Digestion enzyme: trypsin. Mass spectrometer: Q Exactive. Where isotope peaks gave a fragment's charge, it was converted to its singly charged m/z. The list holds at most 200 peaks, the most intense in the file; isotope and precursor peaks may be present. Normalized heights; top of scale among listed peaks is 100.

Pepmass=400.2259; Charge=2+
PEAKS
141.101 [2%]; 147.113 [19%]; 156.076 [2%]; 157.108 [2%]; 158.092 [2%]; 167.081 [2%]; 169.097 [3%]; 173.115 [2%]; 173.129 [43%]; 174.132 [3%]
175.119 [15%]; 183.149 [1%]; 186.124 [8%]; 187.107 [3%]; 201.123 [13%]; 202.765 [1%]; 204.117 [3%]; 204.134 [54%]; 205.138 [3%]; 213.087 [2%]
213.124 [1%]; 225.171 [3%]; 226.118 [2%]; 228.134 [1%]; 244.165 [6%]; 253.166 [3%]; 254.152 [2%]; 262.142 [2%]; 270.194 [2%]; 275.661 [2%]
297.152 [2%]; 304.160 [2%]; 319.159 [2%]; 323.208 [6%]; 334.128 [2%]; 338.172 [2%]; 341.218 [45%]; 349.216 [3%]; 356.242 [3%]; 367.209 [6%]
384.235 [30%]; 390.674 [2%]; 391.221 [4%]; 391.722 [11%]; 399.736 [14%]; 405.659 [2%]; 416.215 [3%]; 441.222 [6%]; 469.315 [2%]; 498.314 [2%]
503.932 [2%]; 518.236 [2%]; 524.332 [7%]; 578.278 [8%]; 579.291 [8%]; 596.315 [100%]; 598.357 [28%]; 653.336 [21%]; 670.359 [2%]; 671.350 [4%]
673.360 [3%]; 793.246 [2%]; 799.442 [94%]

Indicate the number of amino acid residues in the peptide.
7 amino acid residues.

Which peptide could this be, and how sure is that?
RLNPDGK (0.99)

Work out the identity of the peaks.
147.11 (y1) | 186.12 (y2-18) | 187.11 (y2-17) | 204.13 (y2) | 205.14 (y2 iso1) | 213.09 (internal PD) | 228.13 (internal LN) | 253.17 (b2-17) | 270.19 (b2) | 319.16 (y3) | 356.24 (a3) | 367.21 (b3-17) | 384.24 (b3) | 391.22 (prec-18(2+)) | 416.22 (y4) | 579.29 (b5-17) | 596.32 (b5) | 653.34 (b6) | 799.44 (prec)

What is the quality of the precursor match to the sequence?
The expected m/z is 400.2247, making the error +3.1 ppm.

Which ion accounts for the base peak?
The m/z 596.315 peak is b5, meaning the first 5 residues (RLNPD), charge 1+.